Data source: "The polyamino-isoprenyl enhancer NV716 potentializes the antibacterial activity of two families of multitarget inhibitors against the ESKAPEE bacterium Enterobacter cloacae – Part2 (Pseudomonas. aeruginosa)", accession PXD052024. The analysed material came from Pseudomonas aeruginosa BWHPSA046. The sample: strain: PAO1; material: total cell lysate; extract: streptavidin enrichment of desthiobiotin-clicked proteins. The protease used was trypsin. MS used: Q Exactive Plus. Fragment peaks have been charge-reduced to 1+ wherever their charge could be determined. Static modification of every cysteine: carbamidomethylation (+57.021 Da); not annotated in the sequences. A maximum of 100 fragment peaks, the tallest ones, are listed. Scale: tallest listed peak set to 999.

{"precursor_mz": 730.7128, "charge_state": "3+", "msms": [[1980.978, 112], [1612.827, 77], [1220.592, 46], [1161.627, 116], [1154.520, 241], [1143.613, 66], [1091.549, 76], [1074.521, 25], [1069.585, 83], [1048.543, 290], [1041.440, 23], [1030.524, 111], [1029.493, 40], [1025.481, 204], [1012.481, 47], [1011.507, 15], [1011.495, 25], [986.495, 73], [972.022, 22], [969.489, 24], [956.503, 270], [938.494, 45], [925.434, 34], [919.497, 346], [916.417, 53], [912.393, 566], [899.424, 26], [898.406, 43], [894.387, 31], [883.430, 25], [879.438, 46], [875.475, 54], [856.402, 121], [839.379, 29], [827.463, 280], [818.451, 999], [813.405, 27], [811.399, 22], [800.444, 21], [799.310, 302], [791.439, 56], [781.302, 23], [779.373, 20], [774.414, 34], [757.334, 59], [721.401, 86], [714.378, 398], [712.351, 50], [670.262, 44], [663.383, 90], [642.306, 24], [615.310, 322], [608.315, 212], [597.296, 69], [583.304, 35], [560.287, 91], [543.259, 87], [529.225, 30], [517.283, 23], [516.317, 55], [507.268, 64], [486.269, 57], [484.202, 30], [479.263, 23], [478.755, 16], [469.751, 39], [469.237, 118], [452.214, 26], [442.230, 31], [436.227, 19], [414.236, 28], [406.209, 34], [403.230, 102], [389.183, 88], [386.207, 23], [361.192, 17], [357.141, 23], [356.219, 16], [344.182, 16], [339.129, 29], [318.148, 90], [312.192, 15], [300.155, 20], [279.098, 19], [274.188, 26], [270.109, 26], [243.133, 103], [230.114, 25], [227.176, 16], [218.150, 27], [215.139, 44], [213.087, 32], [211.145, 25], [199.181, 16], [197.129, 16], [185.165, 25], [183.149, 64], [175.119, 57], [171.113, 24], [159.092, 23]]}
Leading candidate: GLM(ox)AK(carb)PDGSIIETPITANFR
Assignment confidence: very likely
PTMs: oxidation on M3 and carbamylation on K5
Chemical formula: C95H156N26O31S
Monoisotopic mass: 2189.1151 Da
Explained intensity: 38%
Backbone bonds with an ion: 14 of 19
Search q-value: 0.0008
From protein: DNA-directed RNA polymerase subunit beta' (rpoC, Q9HWC9)
Protein positions: 745-764
Order not fixed by the main ion series: G1-L2, P6-S9, N18-F19
Peak assignments:
171.113	b2
175.119	y1
270.109	internal PDG
312.192	internal TPI
318.148	b3
344.182	internal IET
356.219	internal IIE
357.141	internal PDGS
361.192	a4
389.183	b4
436.227	y3
507.268	y4
543.259	b5-NH3
560.287	b5
583.304	internal PDGSII
608.315	y5
721.401	y6
800.444	y7-H2O
818.451	y7
898.406	b9-H2O
916.417	b9
919.497	y8
1011.495	b10-H2O
1012.481	b10-NH3
1029.493	b10
1030.524	y9-H2O
1048.543	y9
1143.613	y10-H2O
1161.627	y10
1612.827	y15-H2O